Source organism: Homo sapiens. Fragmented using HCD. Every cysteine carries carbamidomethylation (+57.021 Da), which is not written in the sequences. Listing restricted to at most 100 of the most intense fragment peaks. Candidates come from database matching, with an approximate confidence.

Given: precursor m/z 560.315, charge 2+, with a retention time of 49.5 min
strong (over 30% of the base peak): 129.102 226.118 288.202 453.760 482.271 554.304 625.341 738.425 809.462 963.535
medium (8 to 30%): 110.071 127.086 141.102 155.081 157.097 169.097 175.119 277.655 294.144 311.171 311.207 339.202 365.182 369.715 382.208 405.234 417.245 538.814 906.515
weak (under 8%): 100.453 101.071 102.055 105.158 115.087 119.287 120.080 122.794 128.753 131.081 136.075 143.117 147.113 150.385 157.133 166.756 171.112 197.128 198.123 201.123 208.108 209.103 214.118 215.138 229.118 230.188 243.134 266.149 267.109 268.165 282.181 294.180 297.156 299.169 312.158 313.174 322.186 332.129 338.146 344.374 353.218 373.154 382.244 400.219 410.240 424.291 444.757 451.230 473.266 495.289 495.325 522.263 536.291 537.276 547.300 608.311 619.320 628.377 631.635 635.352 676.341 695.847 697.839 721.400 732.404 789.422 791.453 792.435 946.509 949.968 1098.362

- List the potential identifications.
  (+43.01)-LGPALAHELR
Estimated confidence: 99%

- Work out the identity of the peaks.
  102.055 [imm. E], 110.071 [imm. H], 127.086 [GP-CO internal], 129.102 [a1], 141.102 [PA-CO internal], 155.081 [GP internal], 157.097 [b1], 169.097 [PA internal], 175.119 [y1], 209.103 [AH internal], 214.118 [b2], 215.138 [EL-CO internal], 226.118 [GPA internal], 243.134 [EL internal], 267.109 [HE internal], 282.181 [PAL internal], 288.202 [y2], 311.171 [b3], 313.174 [y5(2+)], 322.186 [LAH internal], 338.146 [AHE internal], 339.202 [GPAL internal], 353.218 [PALA internal], 369.715 [y6(2+)], 382.208 [b4], 400.219 [y3-NH3], 405.234 [y7(2+)], 417.245 [y3], 444.757 [y8-H2O(2+)], 451.230 [LAHE internal], 453.760 [y8(2+)], 473.266 [b9(2+)], 482.271 [y9(2+)], 495.289 [b5], 536.291 [y4-H2O], 537.276 [y4-NH3], 554.304 [y4], 608.311 [y5-NH3], 619.320 [PALAHE internal], 625.341 [y5], 721.400 [y6-NH3], 738.425 [y6], 791.453 [y7-H2O], 792.435 [y7-NH3], 809.462 [y7], 906.515 [y8], 946.509 [y9-NH3], 963.535 [y9]

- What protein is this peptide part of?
  Methanethiol oxidase (SELENBP1, Q13228), residues 451 to 460.

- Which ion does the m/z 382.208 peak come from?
  That peak, m/z 382.208, is b4: the first 4 residues (LGPA), charge 1+.

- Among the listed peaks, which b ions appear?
  b1, b2, b3, b4, b5 and b9.

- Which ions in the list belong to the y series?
  y1, y2, y3, y4, y5, y6, y7, y8 and y9.